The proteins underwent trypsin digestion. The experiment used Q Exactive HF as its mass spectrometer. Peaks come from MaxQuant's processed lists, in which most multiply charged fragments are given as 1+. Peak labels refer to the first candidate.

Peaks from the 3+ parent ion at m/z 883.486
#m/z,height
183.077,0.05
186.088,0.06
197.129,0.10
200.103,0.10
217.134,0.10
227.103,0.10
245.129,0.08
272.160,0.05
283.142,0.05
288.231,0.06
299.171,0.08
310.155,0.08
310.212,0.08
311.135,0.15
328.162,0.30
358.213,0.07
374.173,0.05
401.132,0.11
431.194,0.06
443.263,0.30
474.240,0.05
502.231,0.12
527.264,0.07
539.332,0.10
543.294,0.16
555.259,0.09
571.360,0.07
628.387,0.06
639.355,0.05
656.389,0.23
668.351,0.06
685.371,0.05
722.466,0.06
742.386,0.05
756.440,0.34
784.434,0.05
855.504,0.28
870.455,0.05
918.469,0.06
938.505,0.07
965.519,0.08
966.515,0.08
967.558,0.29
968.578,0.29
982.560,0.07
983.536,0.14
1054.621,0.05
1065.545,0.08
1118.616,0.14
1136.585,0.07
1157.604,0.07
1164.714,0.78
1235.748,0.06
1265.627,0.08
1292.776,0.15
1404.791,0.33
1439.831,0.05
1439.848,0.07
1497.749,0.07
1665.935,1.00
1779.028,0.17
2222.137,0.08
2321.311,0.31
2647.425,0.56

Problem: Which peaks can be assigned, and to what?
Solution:
  443.26 y4
  571.36 y5 +K
  756.44 y7 +GQ
  855.50 y8 +V
  968.58 y9 +I
  1164.71 y11 +PV
  1235.75 y12 +A
  1292.78 y13 +G
  1439.83 y14 +F
  1665.94 y16 +PE
  1779.03 y17 +L
  982.56 y19++ +GQ
  2321.31 y22 +PFL
  200.10 b2 +QA
  328.16 b3 +Q
  685.37 b6 +PFL
  742.39 b7 +G
  870.46 b8 +Q
  983.54 b9 +L
  183.08 b2-NH3
  310.16 b3-H2O
  311.14 b3-NH3
  555.26 b5-NH3
  668.35 b6-NH3
  965.52 b9-H2O
  966.52 b9-NH3
  186.09 internal GQ
  197.13 internal PV
  217.13 internal PF-CO
  227.10 internal PE
  245.13 internal PF
  299.17 internal LGQ
  310.21 internal PVI
  358.21 internal PFL
  374.17 internal PEF
  431.19 internal PEFG
  502.23 internal PEFGA
  543.29 internal PFLGQ

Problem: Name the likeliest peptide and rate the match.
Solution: QAQPFLGQLPEFGAPVIVGQKPAQK
Estimated confidence: near certain, 99%
Alternatives: none

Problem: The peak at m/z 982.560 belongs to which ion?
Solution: You are looking at y19++ at m/z 982.560, which corresponds to the last 19 residues (GQLPEFGAPVIVGQKPAQK), charge 2+.

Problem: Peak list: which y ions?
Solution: y4, y5, y7, y8, y9, y11, y12, y13, y14, y16, y17, y19 and y22.